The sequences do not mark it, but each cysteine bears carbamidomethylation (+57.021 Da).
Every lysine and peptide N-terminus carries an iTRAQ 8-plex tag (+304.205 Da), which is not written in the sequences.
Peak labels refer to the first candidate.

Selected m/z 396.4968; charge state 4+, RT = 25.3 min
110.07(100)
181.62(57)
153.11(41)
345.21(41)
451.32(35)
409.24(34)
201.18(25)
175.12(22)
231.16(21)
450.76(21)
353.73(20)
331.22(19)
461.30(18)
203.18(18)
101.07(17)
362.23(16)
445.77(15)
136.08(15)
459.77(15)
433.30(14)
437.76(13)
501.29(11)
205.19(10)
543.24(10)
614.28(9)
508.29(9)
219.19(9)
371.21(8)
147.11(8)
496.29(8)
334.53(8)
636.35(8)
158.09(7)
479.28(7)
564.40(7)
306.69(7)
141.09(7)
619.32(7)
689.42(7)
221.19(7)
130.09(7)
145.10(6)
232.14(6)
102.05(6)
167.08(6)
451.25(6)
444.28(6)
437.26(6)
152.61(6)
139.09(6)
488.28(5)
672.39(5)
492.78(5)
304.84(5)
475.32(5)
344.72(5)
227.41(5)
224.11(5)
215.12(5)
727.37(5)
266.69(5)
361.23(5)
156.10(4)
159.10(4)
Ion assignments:
ion	m/z
y1 +K	451.32
y2 +L	564.40
b1 +R	461.30
b1^2	231.16
b3 +VE	689.42
b3^2	345.21
b4^2 +Q	409.24
b5^2 +T	459.77
y1-H2O	433.30
b3-NH3	672.39
b5-H2O^2	450.76
b5-NH3^2	451.25
b6-H2O^2	501.29
imm. Q	101.07
imm. E	102.05
Proposed peptide: RVEQTTLK
Posterior probability: 0.99
Modified residues: only the fixed ones
Theoretical neutral mass: 1581.9664 Da
Precursor mass error: -5.2 ppm
Explained intensity: 30%
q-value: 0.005
Neutral mass: 1581.958 Da
Order not fixed by the main ion series: V2-E3

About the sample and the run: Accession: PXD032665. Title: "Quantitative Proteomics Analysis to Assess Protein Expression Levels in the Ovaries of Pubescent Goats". Derived from Capra hircus. Sample details: strain: Anhui white goat; material: ovary; itraq mix: prepubertal and pubertal ovaries. enzyme=trypsin. These spectra were measured on Q Exactive HF.